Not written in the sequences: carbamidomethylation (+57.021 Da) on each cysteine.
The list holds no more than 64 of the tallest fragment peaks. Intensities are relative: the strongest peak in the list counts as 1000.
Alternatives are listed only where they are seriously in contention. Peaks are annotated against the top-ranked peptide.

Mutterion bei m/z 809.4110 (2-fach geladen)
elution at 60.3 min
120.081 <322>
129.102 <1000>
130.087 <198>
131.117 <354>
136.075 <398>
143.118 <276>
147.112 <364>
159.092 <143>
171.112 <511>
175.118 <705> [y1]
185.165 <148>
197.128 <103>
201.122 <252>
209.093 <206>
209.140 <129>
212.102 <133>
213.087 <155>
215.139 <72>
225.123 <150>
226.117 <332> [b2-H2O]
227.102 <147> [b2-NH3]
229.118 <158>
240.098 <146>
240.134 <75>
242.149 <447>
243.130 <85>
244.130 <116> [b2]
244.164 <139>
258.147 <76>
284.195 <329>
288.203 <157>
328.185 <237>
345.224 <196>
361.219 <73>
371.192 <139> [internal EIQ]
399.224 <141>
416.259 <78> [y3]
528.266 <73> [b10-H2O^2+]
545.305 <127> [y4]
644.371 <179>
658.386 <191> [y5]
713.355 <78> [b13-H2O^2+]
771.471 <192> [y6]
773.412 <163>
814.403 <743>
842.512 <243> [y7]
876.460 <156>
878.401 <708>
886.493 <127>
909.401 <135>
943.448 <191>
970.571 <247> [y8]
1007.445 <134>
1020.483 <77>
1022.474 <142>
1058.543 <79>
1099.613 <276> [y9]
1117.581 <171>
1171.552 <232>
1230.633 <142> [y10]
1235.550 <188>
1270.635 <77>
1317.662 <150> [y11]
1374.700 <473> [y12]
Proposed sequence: DKGSMEQAILEIQR
Estimated confidence: 99%
Precursor mass error: -7.3 ppm; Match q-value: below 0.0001

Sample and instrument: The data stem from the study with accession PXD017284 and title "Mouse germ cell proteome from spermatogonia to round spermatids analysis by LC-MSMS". Organism of origin: Mus musculus. Recorded for this sample: material: male germ cells; fraction: fraction 1. The proteins had been digested by trypsin. Fragmentation was carried out by HCD, with Q Exactive HF as the instrument.